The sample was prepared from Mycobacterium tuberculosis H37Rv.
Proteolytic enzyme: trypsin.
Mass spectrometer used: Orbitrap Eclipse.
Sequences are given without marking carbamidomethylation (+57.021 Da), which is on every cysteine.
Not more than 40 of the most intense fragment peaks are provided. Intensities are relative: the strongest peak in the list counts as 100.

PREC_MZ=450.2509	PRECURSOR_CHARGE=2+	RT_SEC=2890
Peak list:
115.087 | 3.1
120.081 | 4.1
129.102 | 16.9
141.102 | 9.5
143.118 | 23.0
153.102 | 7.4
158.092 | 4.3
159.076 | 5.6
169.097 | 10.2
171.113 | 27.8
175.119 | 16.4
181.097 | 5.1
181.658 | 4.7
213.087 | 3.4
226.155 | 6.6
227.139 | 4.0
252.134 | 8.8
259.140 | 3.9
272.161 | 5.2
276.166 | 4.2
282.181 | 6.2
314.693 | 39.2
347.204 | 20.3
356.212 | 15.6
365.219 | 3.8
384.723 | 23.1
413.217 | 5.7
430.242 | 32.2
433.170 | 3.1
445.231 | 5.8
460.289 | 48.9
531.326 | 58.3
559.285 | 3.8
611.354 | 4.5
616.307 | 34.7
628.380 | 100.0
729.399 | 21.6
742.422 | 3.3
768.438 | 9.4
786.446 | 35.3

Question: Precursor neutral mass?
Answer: 898.487 Da, found by subtracting 1.00728 from the m/z and multiplying the difference by 2.

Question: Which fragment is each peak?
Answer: 143.12 = a2 | 153.10 = b2-18 | 158.09 = y1-17 | 171.11 = b2 | 175.12 = y1 | 413.22 = y4-17 | 430.24 = y4 | 559.29 = y5 | 616.31 = y6 | 729.40 = y7

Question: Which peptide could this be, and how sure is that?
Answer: GLLGEPASR
Match confidence: 99%
Other contenders: none in contention
Further peaks fit a co-eluting peptide: IGTPALATR (2+), giving 272.16 = b3 | 276.17 = y2 | 347.20 = y3 | 460.29 = y4 | 531.33 = y5 | 628.38 = y6 | 786.45 = y8